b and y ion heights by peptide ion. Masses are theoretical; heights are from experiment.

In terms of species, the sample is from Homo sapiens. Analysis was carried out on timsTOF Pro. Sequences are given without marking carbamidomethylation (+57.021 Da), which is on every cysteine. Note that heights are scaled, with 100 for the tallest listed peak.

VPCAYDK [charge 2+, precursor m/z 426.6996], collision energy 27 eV
425.203,100 y3;
656.271,91 y5;
262.140,90 y2;
753.324,76 y6;
496.240,55 y4;
357.159,50 b3

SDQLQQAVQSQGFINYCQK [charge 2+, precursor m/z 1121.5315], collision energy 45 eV
598.265,100 y4;
700.326,96 b6;
572.267,86 b5;
444.209,65 b4;
825.392,62 y6;
331.125,59 b3;
712.308,52 y5;
1530.755,49 b14;
435.202,46 y3;
771.363,46 b7;
870.432,37 b8;
1029.482,37 y8;
1157.541,32 y9;
1085.522,31 b10;
998.490,28 b9;
1372.631,23 y11;
972.461,14 y7;
1244.573,11 y10

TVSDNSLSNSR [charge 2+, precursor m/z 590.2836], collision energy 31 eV
463.226,100 y4;
979.444,94 y9;
576.310,80 y5;
777.385,69 y7;
892.412,66 y8;
663.342,65 y6;
717.341,55 b7;
604.257,35 b6

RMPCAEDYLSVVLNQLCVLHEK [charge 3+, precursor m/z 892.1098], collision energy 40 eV
888.924,100 b15²⁺;
526.298,75 y4;
627.337,73 y10²⁺;
568.747,62 b9²⁺;
413.214,57 y3;
1075.016,52 b18²⁺;
767.873,50 b13²⁺;
945.466,50 b16²⁺;
860.339,50 b7;
1352.735,46 y11;
612.263,44 b10²⁺;
898.482,39 y7;
785.397,38 y6;
1136.486,37 b9;
1140.583,35 y9;
625.367,33 y5;
616.269,22 b5;
1322.587,15 b11;
676.871,6 y11²⁺

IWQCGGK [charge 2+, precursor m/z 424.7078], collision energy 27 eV
261.156,100 y3;
735.324,99 y6;
421.186,82 y4;
549.245,80 y5;
300.171,47 b2

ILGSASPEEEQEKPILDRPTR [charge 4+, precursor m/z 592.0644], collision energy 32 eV
918.976,100 y15²⁺;
962.492,85 y16²⁺;
861.451,68 b16²⁺;
548.335,61 y9²⁺;
870.450,59 y14²⁺;
612.857,56 y10²⁺;
998.011,54 y17²⁺;
805.928,52 y13²⁺;
484.288,51 y8²⁺;
918.965,50 b17²⁺;
676.886,49 y11²⁺;
967.568,49 y8;
373.219,35 y3;
741.407,35 y12²⁺;
626.351,34 b7;
529.320,32 y4;
1095.663,30 y9

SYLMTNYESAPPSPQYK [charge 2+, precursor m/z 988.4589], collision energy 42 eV
710.318,100 b6;
1160.493,85 b10;
816.425,77 y7;
1089.456,71 b9;
535.287,52 y4;
1612.731,52 y14;
719.372,50 y6;
1103.537,50 y10;
887.462,50 y8;
1257.546,41 b11;
596.275,38 b5;
1481.691,36 y13;
873.381,31 b7;
1380.643,28 y12

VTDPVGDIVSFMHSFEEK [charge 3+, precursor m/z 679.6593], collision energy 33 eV
776.357,100 y6;
454.203,98 y7²⁺;
861.414,78 y15²⁺;
552.266,75 y4;
969.451,63 y17²⁺;
918.927,56 y16²⁺;
639.298,54 y5;
405.198,53 y3;
763.353,49 y13²⁺;
1141.498,48 y9;
797.404,48 b8;
812.887,45 y14²⁺;
907.398,42 y7;
1054.466,34 y8;
1240.567,30 y10;
1353.651,30 y11

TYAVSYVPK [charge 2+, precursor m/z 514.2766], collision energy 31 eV
763.435,100 y7;
343.234,39 y3;
244.166,28 y2;
265.118,28 b2;
692.398,23 y6;
593.329,21 y5;
336.155,20 b3;
926.498,16 y8

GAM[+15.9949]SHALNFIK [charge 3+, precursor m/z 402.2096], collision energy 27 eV
421.748,100 y7²⁺;
634.392,97 y5;
260.197,91 y2;
521.308,87 y4;
705.429,80 y6;
407.265,74 y3;
684.313,67 b7;
929.520,54 y8;
538.781,43 y9²⁺;
574.300,40 y10²⁺

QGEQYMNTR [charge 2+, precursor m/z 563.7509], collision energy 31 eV
315.130,100 b3;
684.313,47 y5;
521.250,45 y4;
812.372,39 y6;
606.252,38 b5;
941.415,33 y7;
998.436,32 y8

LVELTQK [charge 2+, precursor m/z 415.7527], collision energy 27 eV
618.346,100 y5;
717.414,75 y6;
376.219,67 y3;
489.303,40 y4;
342.202,30 b3;
275.171,28 y2

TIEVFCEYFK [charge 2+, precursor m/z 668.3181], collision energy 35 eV
893.386,100 y6;
215.139,87 b2;
344.182,84 b3;
1121.497,71 y8;
586.287,68 y4;
746.318,59 y5;
457.245,58 y3;
992.455,57 y7;
294.181,47 y2